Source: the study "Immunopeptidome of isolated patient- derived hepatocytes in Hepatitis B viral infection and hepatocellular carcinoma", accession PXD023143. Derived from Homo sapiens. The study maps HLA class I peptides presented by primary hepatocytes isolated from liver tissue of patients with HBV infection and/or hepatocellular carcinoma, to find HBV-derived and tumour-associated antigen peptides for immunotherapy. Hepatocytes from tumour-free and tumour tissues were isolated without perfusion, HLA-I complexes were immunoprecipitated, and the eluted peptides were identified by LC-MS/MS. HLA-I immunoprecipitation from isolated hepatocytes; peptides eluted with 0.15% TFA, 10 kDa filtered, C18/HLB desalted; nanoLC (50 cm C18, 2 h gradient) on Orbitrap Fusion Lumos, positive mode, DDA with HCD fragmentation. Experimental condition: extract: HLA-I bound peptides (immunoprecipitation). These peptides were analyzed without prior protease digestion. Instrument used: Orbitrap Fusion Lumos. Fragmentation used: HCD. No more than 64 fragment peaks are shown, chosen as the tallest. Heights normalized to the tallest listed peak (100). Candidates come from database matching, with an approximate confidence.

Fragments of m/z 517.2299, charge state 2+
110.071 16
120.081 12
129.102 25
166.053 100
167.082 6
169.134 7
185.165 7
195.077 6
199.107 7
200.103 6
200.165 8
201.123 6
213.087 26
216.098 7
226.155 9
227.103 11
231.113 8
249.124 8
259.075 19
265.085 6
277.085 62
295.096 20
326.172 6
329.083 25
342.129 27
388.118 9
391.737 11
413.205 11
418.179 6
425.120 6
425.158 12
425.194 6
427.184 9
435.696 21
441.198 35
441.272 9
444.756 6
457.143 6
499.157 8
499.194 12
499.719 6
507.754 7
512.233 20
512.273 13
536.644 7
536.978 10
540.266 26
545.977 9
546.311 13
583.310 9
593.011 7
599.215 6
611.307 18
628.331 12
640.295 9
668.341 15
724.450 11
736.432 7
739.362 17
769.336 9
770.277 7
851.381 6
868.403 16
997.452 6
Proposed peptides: {"VPEDVAQEM[Oxidation]": "confident"}
Modifications: oxidation on M9
Theoretical neutral mass: 1032.4434 Da
Mass error: +1.8 ppm
Order not shown by the fragments: V1-E3
Fragment matches: y1 (166.053); a2 (169.134); y2-H2O (277.085); y2 (295.096); b3 (326.172); internal PED (342.129); a4 (413.205); b4 (441.198); internal PEDVA (512.233); a5 (512.273); b5 (540.266); a6 (583.310); b6 (611.307); internal PEDVAQ (640.295); b7 (739.362); b8-NH3 (851.381); b8 (868.403)